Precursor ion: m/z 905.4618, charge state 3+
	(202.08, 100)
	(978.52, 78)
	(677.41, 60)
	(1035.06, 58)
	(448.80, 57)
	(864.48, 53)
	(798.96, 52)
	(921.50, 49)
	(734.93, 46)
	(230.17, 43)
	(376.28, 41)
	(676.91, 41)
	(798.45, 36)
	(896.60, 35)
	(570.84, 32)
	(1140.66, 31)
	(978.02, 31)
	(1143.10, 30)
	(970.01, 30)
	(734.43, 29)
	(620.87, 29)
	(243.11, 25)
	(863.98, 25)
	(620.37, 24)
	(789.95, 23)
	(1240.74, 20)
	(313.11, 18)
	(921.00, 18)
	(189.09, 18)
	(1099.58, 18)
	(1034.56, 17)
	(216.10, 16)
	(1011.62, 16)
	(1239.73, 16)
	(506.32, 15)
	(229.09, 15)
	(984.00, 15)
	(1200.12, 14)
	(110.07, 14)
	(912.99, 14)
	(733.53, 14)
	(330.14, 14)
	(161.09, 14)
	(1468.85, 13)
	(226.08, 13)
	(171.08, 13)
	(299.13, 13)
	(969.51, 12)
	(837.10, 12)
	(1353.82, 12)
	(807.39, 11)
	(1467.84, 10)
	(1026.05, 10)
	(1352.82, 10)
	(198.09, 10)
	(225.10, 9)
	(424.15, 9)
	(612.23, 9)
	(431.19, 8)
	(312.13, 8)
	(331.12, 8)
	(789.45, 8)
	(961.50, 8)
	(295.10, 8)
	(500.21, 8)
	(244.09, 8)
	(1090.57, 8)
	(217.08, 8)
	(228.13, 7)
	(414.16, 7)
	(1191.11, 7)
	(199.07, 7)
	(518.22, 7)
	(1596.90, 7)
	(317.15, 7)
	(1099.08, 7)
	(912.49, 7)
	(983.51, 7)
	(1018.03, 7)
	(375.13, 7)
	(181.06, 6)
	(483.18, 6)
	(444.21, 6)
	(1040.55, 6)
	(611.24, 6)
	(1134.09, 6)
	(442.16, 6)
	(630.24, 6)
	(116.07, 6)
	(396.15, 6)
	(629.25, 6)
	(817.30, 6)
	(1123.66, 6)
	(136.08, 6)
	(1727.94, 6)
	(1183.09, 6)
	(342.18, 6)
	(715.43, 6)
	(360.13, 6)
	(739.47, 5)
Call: TSQNSELNNMQDLVEDYK[TMT6plex]K[TMT6plex]
Match probability: 0.99
Competing matches: -
Modifications: a TMT 6/10/11-plex tag on K18 and a TMT 6/10/11-plex tag on K19; Theoretical neutral mass: 2713.3635 Da; Error: +0.0 ppm; From protein: Keratin, type II cytoskeletal 2 epidermal (KRT2, P35908)
Fragment ions: 136.08 -> imm. Y, 161.09 -> a2, 171.08 -> b2-18, 189.09 -> b2, 230.17 -> tag ion, 299.13 -> b3-18, 312.13 -> internal SQN-18, 313.11 -> internal NSE-18, 317.15 -> b3, 330.14 -> internal SQN, 331.12 -> internal NSE, 342.18 -> internal LNN, 360.13 -> internal NNM, 375.13 -> internal MQD, 376.28 -> y1, 414.16 -> b4-17, 431.19 -> b4, 444.21 -> internal NSEL, 448.80 -> y3^2, 500.21 -> b5-18, 506.32 -> y4^2, 518.22 -> b5, 570.84 -> y5^2, 620.37 -> y6^2, 620.87 -> y6^2+i, 629.25 -> b6-18, 630.24 -> b6-17, 676.91 -> y7^2, 677.41 -> y7^2+i, 733.53 -> y2, 734.43 -> y8^2, 734.93 -> y8^2+i, 789.45 -> y9-18^2, 789.95 -> y9-17^2, 798.45 -> y9^2, 798.96 -> y9^2+i, 863.98 -> y10^2, 896.60 -> y3, 921.00 -> y11^2, 969.51 -> y12-17^2, 978.02 -> y12^2, 1011.62 -> y4, 1026.05 -> y13-17^2, 1034.56 -> y13^2, 1090.57 -> y14-17^2, 1099.08 -> y14^2, 1134.09 -> y15-17^2, 1140.66 -> y5, 1191.11 -> y16-17^2, 1239.73 -> y6, 1240.74 -> y6+i, 1352.82 -> y7, 1353.82 -> y7+i, 1467.84 -> y8, 1468.85 -> y8+i

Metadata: Organism of origin: Chryseobacterium sp. P567. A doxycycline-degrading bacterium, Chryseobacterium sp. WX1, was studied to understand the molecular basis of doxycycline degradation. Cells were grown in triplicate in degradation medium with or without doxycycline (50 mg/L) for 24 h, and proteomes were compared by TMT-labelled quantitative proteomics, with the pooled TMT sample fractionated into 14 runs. Sample details: strain: WX1; material: cells; time: 24 h; medium: doxycycline degradation medium. The protein sample was treated with trypsin for digestion. Run on Orbitrap Exploris 480, fragmented with HCD.